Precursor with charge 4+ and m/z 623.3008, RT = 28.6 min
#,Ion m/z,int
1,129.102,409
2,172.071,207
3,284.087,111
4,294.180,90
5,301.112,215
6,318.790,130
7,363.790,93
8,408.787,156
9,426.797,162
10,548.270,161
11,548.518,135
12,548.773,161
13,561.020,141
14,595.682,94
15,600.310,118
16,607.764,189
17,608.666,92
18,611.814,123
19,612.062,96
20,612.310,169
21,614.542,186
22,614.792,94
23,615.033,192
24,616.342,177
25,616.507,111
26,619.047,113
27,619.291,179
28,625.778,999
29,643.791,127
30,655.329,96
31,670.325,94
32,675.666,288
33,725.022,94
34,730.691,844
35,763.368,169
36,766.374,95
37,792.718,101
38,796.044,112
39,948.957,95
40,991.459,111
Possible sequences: {"NGEPEHIERNDAPHKNTQEKF": "90%"}
Formula: C105H160N34O37; Calculated monoisotopic mass: 2489.1684 Da; Mass error: +2.3 ppm; Share of listed intensity explained: 33%; Cleavages seen: 7 of 20; Taxon: Homo sapiens; Neutral mass: 2489.174 Da; Order taken from the database: P4-E5, H6-D11, A12-K15, N16-E19, K20-F21
Fragment annotation:
294.180  y2
766.374  y6
600.310  y10++
655.329  y16+++
730.691  y18+++
548.270  y18++++
792.718  y20+++
172.071  b2
301.112  b3
284.087  b3-NH3
619.047  prec-NH3++++
548.518  y18++++ isotope
548.773  y18++++ 2nd isotope

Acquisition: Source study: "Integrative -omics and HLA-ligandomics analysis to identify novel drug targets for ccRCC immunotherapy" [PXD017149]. The biological material was derived from Homo sapiens. Sample details: material: tumor tissue; clinical group: clear cell renal cell carcinoma; extract: HLA class II peptides (Tü39 and L243 immunoprecipitation). These peptides were analyzed without prior protease digestion. The spectra come from LTQ Orbitrap, and fragmentation was by HCD.